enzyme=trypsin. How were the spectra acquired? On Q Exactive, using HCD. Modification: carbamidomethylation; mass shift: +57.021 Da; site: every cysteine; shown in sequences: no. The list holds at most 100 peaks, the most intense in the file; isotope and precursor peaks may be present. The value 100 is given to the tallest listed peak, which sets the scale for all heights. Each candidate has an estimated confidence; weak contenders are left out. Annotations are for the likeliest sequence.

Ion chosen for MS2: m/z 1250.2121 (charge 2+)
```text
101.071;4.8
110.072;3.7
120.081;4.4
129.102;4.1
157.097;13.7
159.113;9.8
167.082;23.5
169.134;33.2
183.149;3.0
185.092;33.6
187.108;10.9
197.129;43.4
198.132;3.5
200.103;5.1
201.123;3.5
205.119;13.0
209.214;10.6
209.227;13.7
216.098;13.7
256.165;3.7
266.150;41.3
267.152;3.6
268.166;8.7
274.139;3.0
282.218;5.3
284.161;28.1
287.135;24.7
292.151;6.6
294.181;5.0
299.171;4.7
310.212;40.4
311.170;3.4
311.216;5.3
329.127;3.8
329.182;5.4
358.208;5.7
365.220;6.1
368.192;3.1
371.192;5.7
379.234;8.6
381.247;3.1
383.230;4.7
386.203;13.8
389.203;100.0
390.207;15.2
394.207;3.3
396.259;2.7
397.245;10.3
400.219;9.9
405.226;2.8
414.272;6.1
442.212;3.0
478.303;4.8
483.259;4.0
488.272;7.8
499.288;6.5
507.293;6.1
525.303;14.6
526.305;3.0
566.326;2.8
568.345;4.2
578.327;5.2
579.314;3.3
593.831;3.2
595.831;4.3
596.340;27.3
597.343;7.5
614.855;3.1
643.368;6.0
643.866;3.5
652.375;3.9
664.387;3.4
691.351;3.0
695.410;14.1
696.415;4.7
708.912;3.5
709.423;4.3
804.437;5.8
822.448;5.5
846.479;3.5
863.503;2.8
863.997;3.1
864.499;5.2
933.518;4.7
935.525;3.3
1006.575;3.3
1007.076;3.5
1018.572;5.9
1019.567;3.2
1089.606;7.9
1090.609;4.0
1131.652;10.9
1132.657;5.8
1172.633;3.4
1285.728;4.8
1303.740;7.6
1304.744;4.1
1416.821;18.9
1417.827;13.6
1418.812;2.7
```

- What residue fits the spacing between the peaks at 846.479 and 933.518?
  The observed gap, 87.039, agrees with the residue mass of serine (S), 87.032.

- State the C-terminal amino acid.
  The residue is serine (S).

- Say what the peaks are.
  205.119 y2 +VS
292.151 y3 +S
389.203 y4 +P
488.272 y5 +V
187.108 b2 +VS
383.230 b4 +VP
709.423 b8
846.479 b9 +H
933.518 b10 +S
1089.606 b12 +GV
595.831 b13++ +T
1303.740 b14 +I
652.375 b14++
1416.821 b15 +I
708.912 b15++
1006.575 b21++
274.139 y3-H2O
371.192 y4-H2O
268.166 b3-H2O
365.220 b4-H2O
1172.633 b13-H2O
1285.728 b14-H2O
643.368 b14-H2O++
159.113 a2
266.150 internal SVP-H2O
284.161 internal SVP
287.135 internal SQA
299.171 internal QAV
310.212 internal PVI
311.170 internal ISQ-H2O
329.182 internal ISQ
386.203 internal SQAV
397.245 internal PVIS
400.219 internal ISQA
525.303 internal PVISQ
596.340 internal PVISQA
101.071 imm Q
110.072 imm H
267.152 internal SVP-H2O iso1
311.216 internal PVI iso1
390.207 y4 iso1
526.305 internal PVISQ iso1
597.343 internal PVISQA iso1
643.866 b14-H2O++ iso1
1007.076 b21++ iso1
1090.609 b12 iso1
1304.744 b14 iso1
1417.827 b15 iso1

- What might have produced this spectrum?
  VSVPVIGGHSGVTIIPVISQAVPSVS (99%)